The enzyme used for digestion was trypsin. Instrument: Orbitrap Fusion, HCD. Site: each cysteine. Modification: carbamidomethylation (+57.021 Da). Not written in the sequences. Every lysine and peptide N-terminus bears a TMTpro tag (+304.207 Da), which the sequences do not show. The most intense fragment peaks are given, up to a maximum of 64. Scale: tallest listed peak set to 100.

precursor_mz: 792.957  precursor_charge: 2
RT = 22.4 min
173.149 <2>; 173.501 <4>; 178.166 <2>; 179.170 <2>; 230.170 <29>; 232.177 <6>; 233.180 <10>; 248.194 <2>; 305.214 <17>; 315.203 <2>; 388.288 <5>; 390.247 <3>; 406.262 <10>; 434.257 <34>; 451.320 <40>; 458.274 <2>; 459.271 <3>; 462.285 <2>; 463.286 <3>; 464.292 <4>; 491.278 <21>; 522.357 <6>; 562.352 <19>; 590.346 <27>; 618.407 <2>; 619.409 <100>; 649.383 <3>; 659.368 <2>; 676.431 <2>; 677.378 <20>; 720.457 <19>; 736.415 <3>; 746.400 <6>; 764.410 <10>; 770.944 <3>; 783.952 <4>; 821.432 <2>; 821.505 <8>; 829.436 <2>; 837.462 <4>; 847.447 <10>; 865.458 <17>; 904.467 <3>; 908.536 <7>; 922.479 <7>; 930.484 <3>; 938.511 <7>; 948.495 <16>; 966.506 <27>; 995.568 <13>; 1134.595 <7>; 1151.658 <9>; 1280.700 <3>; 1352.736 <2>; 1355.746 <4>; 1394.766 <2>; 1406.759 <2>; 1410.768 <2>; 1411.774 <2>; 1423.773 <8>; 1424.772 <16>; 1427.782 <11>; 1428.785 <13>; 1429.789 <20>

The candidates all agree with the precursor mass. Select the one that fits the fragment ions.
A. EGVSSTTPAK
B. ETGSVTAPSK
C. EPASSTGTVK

A. Matched b and y fragment ions: 16 for A, 4 for B and 4 for C.

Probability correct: 99%
Annotation: 451.320 [y1], 522.357 [y2], 619.409 [y3], 720.457 [y4], 821.505 [y5], 908.536 [y6], 995.568 [y7], 1151.658 [y9], 434.257 [b1], 491.278 [b2], 590.346 [b3], 677.378 [b4], 764.410 [b5], 865.458 [b6], 966.506 [b7], 1134.595 [b9], 659.368 [b4-18], 746.400 [b5-18], 847.447 [b6-18], 948.495 [b7-18], 406.262 [a1], 463.286 [a2], 562.352 [a3], 649.383 [a4], 736.415 [a5], 837.462 [a6], 938.511 [a7], 783.952 [p-18(2+)], 305.214 [intact tag]